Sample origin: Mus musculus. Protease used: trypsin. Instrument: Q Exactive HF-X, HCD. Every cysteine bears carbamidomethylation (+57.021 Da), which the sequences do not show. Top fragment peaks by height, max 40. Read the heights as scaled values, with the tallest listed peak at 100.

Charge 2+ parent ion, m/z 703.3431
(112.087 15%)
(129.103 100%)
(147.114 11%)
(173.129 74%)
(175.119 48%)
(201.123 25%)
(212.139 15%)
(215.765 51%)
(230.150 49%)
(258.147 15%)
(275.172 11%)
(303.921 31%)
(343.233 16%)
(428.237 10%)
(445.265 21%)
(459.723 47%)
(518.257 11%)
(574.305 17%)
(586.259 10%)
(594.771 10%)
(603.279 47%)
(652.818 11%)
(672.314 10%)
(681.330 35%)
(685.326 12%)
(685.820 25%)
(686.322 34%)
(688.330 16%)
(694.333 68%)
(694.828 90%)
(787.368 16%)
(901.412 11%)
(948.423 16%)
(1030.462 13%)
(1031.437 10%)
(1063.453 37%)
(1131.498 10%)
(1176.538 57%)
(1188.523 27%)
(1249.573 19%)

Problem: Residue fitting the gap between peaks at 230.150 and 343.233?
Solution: Gap 113.083: leucine or isoleucine (L/I), residue mass 113.084.

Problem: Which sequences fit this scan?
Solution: TKIDSDLDNEQK (99%)

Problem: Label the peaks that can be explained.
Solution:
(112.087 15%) ?
(129.103 100%) y(1)-H2O
(147.114 11%) y(1)
(173.129 74%) ?
(175.119 48%) ?
(201.123 25%) ?
(212.139 15%) b(2)-H2O
(215.765 51%) ?
(230.150 49%) b(2)
(258.147 15%) y(2)-NH3
(275.172 11%) y(2)
(303.921 31%) ?
(343.233 16%) b(3)
(428.237 10%) ?
(445.265 21%) ?
(459.723 47%) ?
(518.257 11%) y(4)
(574.305 17%) ?
(586.259 10%) ?
(594.771 10%) ?
(603.279 47%) ?
(652.818 11%) y(11)^2
(672.314 10%) ?
(681.330 35%) ?
(685.326 12%) ?
(685.820 25%) ?
(686.322 34%) ?
(688.330 16%) ?
(694.333 68%) precursor-H2O^2
(694.828 90%) precursor-NH3^2
(787.368 16%) ?
(901.412 11%) ?
(948.423 16%) y(8)
(1030.462 13%) ?
(1031.437 10%) ?
(1063.453 37%) y(9)
(1131.498 10%) ?
(1176.538 57%) y(10)
(1188.523 27%) ?
(1249.573 19%) ?

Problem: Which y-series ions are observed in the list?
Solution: y1, y2, y4, y8, y9, y10 and y11.